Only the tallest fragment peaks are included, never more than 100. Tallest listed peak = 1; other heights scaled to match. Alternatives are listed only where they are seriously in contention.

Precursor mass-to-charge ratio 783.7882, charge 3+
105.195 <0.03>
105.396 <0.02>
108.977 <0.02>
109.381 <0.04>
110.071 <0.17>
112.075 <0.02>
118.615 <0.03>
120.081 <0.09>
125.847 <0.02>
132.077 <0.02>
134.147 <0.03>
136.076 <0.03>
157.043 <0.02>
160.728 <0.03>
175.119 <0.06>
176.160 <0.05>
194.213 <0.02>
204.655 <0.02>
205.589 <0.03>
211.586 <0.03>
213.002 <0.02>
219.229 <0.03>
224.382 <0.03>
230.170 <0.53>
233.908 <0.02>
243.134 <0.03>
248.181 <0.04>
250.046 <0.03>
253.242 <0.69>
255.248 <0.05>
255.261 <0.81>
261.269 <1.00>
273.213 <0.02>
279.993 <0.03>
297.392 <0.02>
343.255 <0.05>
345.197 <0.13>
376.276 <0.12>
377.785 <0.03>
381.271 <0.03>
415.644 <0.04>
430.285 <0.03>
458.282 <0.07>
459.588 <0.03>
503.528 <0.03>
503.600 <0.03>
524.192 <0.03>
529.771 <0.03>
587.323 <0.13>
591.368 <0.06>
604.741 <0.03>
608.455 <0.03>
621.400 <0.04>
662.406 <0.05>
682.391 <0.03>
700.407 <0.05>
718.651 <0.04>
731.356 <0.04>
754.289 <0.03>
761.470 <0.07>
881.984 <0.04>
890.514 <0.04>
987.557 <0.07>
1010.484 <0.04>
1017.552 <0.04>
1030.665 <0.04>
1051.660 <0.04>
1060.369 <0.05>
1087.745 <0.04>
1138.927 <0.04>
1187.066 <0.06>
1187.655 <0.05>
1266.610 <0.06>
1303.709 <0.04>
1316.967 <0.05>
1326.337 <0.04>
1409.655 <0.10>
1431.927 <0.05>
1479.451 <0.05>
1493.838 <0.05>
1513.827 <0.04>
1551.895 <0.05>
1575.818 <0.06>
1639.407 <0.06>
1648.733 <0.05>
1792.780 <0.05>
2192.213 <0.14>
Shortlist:
1) (+229.16)-DLEISSLK(+229.16)DEVANTK(+229.16) [high]
Elemental formula: C94[13C]12H180N21[15N]3O34
Error: +0.9 ppm
Matched intensity: 20%
Bonds covered: 10 of 14
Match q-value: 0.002
Source protein: Golgi integral membrane protein 4 (MGAL_10B053528, A0A8B6G398)
Residues: 135-149
Order not shown by the fragments: S5-L7, K8-D9, N13-T14
Ions assigned:
230.170 whole tag
345.197 b1
376.276 y1
430.285 a2
458.282 b2
587.323 b3
591.368 y3
662.406 y4
682.391 b4-H2O
700.407 b4
761.470 y5
890.514 y6
987.557 b7

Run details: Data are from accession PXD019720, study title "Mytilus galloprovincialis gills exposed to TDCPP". The sample comes from Mytilus galloprovincialis. Cleaved with trypsin. Instrument: LTQ Orbitrap Elite.